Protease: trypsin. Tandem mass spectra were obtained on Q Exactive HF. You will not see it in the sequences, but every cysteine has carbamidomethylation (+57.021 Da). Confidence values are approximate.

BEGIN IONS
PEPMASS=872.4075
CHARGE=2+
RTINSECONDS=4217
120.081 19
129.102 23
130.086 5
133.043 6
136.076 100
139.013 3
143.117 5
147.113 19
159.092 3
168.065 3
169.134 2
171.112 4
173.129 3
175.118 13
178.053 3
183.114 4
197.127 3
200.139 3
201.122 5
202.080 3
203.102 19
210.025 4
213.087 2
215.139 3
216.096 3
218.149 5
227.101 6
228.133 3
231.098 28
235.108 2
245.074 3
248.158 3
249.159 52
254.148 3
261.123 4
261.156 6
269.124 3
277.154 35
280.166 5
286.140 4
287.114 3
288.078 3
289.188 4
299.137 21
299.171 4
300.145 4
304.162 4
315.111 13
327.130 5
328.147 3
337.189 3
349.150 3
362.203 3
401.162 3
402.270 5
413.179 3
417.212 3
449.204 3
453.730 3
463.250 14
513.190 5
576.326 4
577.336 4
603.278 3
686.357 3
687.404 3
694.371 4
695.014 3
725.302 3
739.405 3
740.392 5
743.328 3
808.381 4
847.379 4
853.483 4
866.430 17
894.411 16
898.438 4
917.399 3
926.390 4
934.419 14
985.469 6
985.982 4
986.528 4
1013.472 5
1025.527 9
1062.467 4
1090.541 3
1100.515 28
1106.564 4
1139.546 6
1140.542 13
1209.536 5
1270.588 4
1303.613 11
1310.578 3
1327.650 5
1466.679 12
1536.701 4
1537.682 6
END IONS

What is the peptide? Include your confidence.
TEADGGISFGDYELAAK
Reliability: confident

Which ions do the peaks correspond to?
{"imm. F": 120.081, "y1-18": 129.102, "y1-17": 130.086, "imm. Y": 136.076, "y1": 147.113, "y2-18": 200.139, "y2-17": 201.122, "a2": 203.102, "b2-18": 213.087, "y2": 218.149, "int(GGI)": 228.133, "b2": 231.098, "y3": 289.188, "y4": 402.270, "b6-18": 513.190, "y6": 694.371, "y8": 866.430, "b10-18": 917.399, "y10": 1100.515, "y13": 1327.650}